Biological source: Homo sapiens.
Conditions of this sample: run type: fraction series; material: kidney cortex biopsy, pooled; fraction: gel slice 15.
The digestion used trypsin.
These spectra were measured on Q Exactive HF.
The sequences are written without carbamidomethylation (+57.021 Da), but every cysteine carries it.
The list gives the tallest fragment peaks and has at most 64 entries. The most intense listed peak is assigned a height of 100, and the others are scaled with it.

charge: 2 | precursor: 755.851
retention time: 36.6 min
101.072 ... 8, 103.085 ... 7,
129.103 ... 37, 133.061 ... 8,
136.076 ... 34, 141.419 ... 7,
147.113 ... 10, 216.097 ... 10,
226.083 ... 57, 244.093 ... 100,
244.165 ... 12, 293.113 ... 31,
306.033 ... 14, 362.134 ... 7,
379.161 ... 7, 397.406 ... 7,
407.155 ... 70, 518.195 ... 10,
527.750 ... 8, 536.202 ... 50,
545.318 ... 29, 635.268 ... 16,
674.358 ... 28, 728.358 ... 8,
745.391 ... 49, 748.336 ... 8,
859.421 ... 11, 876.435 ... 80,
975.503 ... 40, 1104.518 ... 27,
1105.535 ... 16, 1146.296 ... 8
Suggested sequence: (fo)-SQYEVMAEQNRK, probability 90%
Peak identities:
- b2, 244.093
- y7, 876.435
- b3, 407.155
- b2-H2O, 226.083
- b4, 536.202
- y6, 745.391
- y8, 975.503
- y1-H2O, 129.103
- immonium Y, 136.076
- int(YE), 293.113
- y4, 545.318
- y5, 674.358
- b5, 635.268
- y1, 147.113
- a2, 216.097
- immonium Q, 101.072
- a3, 379.161